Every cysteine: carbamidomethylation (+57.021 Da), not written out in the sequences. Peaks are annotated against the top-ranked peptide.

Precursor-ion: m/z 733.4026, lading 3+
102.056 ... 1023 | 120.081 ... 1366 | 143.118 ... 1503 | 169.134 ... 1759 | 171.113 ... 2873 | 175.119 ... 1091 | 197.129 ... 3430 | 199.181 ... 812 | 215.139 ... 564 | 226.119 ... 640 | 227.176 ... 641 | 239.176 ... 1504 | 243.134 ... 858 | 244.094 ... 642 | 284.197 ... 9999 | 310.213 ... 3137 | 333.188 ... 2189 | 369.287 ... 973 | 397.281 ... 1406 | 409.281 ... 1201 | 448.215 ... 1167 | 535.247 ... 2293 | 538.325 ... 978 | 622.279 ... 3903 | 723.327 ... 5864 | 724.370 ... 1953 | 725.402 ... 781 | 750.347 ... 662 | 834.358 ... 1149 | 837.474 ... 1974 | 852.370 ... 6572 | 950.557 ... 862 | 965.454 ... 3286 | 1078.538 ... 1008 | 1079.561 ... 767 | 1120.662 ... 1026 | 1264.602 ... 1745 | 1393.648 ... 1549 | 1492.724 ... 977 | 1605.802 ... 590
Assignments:
* 175.119 = y1 +R
* 333.188 = y3 +SA
* 448.215 = y4 +D
* 535.247 = y5 +S
* 622.279 = y6 +S
* 723.327 = y7 +T
* 852.370 = y8 +E
* 965.454 = y9 +L
* 1078.538 = y10 +L
* 1264.602 = y12 +GE
* 1393.648 = y13 +E
* 1492.724 = y14 +V
* 1605.802 = y15 +I
* 171.113 = b2 +GL
* 284.197 = b3 +L
* 397.281 = b4 +L
* 1120.662 = b11
* 834.358 = y8-H2O
* 143.118 = a2
* 369.287 = a4
* 169.134 = int. PV-CO
* 197.129 = int. PV
* 199.181 = int. LL-CO
* 215.139 = int. EL-CO
* 227.176 = int. LL
* 243.134 = int. EL
* 310.213 = int. LPV
* 409.281 = int. PVIV
* 538.325 = int. PVIVE
* 102.056 = E immonium
Putative peptide: GLLLPVIVEGELLETSSDSAR [confident, 99%]
Modified residues: none
Chemical formula: C96H164N24O34
Calculated mass: 2197.1842 Da
Error: +0.8 ppm
Intensity explained: 85%
Protein: Microtubule actin crosslinking factor 1 (MACF1, A0A8V0Z4R2)
Location: 3227-3247
Order taken from the database: G1-L2, P5-V6, G10-E11, S19-A20

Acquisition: The proteins underwent trypsin digestion. The instrument was Q Exactive, and the fragmentation method was HCD.